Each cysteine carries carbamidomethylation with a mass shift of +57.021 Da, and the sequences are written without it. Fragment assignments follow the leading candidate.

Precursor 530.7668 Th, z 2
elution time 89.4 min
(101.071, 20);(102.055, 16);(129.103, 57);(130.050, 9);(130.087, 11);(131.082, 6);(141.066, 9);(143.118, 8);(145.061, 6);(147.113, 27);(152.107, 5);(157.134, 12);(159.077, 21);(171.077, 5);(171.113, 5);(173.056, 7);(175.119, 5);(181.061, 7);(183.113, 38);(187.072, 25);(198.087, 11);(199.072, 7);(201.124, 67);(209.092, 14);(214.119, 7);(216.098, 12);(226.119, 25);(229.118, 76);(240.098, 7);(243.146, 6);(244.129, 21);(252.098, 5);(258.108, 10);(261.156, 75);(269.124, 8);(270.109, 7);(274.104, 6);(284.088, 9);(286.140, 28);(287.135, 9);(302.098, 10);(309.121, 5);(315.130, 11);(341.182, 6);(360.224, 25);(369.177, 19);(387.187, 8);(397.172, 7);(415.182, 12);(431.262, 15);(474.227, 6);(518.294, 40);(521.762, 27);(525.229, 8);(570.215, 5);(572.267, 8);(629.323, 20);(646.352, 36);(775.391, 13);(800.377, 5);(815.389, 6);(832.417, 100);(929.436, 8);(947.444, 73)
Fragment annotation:
m/z 147.113: y1 +K
m/z 261.156: y2 +N
m/z 360.224: y3 +V
m/z 431.262: y4 +A
m/z 518.294: y5 +S
m/z 646.352: y6 +Q
m/z 775.391: y7 +E
m/z 832.417: y8 +G
m/z 947.444: y9 +D
m/z 474.227: y9++
m/z 229.118: b2 +LD
m/z 286.140: b3 +G
m/z 415.182: b4 +E
m/z 800.377: b8
m/z 129.103: y1-H2O
m/z 130.087: y1-NH3
m/z 243.146: y2-H2O
m/z 244.129: y2-NH3
m/z 629.323: y6-NH3
m/z 815.389: y8-NH3
m/z 929.436: y9-H2O
m/z 397.172: b4-H2O
m/z 525.229: b5-H2O
m/z 201.124: a2
m/z 387.187: a4
m/z 521.762: parent-H2O++
m/z 131.082: int(SA-CO)
m/z 141.066: int(SA-H2O)
m/z 143.118: int(AV-CO)
m/z 145.061: int(DG-CO)
m/z 159.077: int(SA)
m/z 171.113: int(AV)
m/z 173.056: int(DG)
m/z 187.072: int(GE)
m/z 198.087: int(QS-H2O)
m/z 214.119: int(VN)
m/z 216.098: int(QS)
m/z 240.098: int(EQ-H2O)
m/z 258.108: int(EQ)
m/z 269.124: int(QSA-H2O)
m/z 284.088: int(DGE-H2O)
m/z 287.135: int(QSA)
m/z 302.098: int(DGE)
m/z 315.130: int(GEQ)
m/z 101.071: immonium Q
m/z 102.055: immonium E
Putative peptide: LDGEQSAVNK, probability 0.99
PTMs: none; Theoretical neutral mass: 1059.5197 Da; Error: -0.6 ppm; Bonds covered: 9 of 9; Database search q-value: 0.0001; Residues the ladder does not order: none

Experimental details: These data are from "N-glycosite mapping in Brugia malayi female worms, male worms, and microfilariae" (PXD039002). Taxonomy: Brugia malayi. Sample details: material: whole worms; time: adult male; treatment: PNGase F deglycosylation in 18O water; extract: total tryptic peptides (no enrichment). The proteins had been digested by trypsin. Measurements were performed with Q Exactive as the instrument.